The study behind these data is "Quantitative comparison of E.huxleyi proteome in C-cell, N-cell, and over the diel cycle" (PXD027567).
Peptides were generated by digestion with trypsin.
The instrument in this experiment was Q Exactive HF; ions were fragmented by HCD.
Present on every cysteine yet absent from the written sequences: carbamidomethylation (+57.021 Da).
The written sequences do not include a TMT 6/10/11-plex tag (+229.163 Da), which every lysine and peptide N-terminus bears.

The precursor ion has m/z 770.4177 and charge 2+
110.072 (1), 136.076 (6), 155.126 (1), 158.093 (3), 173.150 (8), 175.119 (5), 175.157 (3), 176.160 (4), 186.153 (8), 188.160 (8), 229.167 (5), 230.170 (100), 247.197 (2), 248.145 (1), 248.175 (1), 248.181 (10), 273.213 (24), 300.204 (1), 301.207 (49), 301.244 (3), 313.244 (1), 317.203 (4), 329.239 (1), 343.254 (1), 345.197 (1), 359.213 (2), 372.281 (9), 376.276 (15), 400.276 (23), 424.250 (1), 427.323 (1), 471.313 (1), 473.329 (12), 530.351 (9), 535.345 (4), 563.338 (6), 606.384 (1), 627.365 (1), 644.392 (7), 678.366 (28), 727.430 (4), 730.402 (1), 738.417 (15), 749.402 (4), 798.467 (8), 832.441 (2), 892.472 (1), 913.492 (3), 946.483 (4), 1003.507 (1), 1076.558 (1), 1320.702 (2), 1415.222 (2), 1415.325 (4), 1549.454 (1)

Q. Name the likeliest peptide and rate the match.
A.
  AVYDAM[Oxidation]NGPK, firm, 99%

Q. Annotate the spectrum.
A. 136.076 imm. Y, 230.170 tag ion, 273.213 a1+, 301.207 b1+, 372.281 a2+, 376.276 y1+, 400.276 b2+, 473.329 y2+, 530.351 y3+, 535.345 a3+, 563.338 b3+, 627.365 y4-NH3+, 644.392 y4+, 678.366 b4+, 727.430 y5-CH4SO+, 738.417 p-CH4SO++, 749.402 b5+, 798.467 y6-CH4SO+, 832.441 b6-CH4SO+, 913.492 y7-CH4SO+, 946.483 b7-CH4SO+, 1003.507 b8-CH4SO+, 1076.558 y8-CH4SO+

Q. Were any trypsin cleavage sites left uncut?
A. No, none.